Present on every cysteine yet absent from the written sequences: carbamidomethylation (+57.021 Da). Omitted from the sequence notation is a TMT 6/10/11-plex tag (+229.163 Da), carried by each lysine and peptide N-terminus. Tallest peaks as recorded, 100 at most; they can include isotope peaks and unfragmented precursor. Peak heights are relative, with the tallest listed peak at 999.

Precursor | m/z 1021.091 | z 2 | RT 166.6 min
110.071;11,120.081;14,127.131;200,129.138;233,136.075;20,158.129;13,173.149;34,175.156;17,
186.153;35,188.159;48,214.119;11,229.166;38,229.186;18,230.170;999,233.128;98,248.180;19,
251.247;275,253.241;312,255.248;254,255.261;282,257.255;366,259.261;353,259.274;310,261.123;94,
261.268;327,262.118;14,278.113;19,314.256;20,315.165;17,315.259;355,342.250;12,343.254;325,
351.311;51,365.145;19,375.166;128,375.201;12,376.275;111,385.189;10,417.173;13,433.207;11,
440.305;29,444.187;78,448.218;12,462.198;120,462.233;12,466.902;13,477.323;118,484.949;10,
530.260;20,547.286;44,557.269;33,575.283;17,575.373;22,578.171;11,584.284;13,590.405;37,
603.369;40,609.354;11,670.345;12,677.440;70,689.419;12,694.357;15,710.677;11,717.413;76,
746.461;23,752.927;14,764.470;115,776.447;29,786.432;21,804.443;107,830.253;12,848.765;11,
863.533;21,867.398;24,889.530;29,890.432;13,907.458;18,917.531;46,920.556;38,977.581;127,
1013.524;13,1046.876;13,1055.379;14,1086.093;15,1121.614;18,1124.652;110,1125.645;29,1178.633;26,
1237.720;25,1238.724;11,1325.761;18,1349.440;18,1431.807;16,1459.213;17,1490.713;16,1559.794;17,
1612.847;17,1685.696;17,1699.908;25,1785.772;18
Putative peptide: LPYNSIFGGVSSLTK
Probability correct: 0.99
Runners-up: none
Modifications: only the fixed ones | Formula: C89[13C]8H155N19[15N]2O26 | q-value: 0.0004 | Precursor neutral mass: 2040.167 Da | Residues whose order the peaks leave open: none
Assignments: 120.081 F immonium, 127.131 reporter, 129.138 reporter, 136.075 Y immonium, 214.119 internal GGV, 230.170 intact tag, 262.118 internal FGG, 315.165 internal NSI, 315.259 a1, 343.254 b1, 365.145 internal YNS, 375.166 internal PYN, 375.201 internal IFGG, 376.275 y1, 440.305 b2, 462.198 internal PYNS, 462.233 internal NSIF, 477.323 y2, 575.283 internal PYNSI, 575.373 a3, 590.405 y3, 603.369 b3, 677.440 y4, 689.419 a4, 717.413 b4, 746.461 y5-H2O, 764.470 y5, 776.447 a5, 786.432 b5-H2O, 804.443 b5, 863.533 y6, 889.530 a6, 917.531 b6, 920.556 y7, 977.581 y8, 1121.614 b8, 1124.652 y9, 1178.633 b9, 1237.720 y10, 1238.724 y10 iso1

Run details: The sample was prepared from Mytilus galloprovincialis. The sample: material: oocytes; multiplexed conditions: seawater control, DMSO 1.5 M, ethylene glycol 1.5 M, each cryoprotectant with flash freezing or monitored slow freezing; fraction: 8. The protease used was trypsin. Note that the instrument was LTQ Orbitrap Elite.